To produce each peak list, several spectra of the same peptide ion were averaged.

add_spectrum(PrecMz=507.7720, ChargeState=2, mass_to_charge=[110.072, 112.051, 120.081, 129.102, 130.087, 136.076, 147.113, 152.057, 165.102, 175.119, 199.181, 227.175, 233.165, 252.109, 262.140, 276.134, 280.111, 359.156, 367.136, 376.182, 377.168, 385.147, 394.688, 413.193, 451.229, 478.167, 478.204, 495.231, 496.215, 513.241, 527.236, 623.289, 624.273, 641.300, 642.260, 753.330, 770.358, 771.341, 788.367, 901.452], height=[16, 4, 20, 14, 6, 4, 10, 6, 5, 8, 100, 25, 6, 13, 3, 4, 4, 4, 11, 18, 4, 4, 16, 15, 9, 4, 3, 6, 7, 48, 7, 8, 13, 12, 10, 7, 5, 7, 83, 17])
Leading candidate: IIFQHNDK
Reliability: 99%
PTMs: none | Formula: C46H71N13O13 | Calculated monoisotopic mass: 1013.5294 Da | Matched intensity: 88% | Backbone bonds with an ion: 7 of 7 | Residues whose order the peaks leave open: none
Peak identities: {"y(1)": 147.113, "y(2)": 262.140, "y(3)": 376.182, "y(4)": 513.241, "y(5)": 641.300, "y(6)": 788.367, "y(6)^2+": 394.688, "y(7)": 901.452, "y(7)^2+": 451.229, "b(2)": 227.175, "y(1)-18": 129.102, "y(1)-17": 130.087, "y(3)-17": 359.156, "y(4)-18": 495.231, "y(4)-17": 496.215, "y(5)-18": 623.289, "y(5)-17": 624.273, "y(6)-18": 770.358, "y(6)-17": 771.341, "a(2)": 199.181, "HN internal": 252.109, "FQ internal": 276.134, "HND internal": 367.136, "FQH internal": 413.193, "FQHN internal": 527.236, "imm. H": 110.072, "imm. F": 120.081}

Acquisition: In terms of species, the sample is from Escherichia coli. Peptide fragmentation: HCD.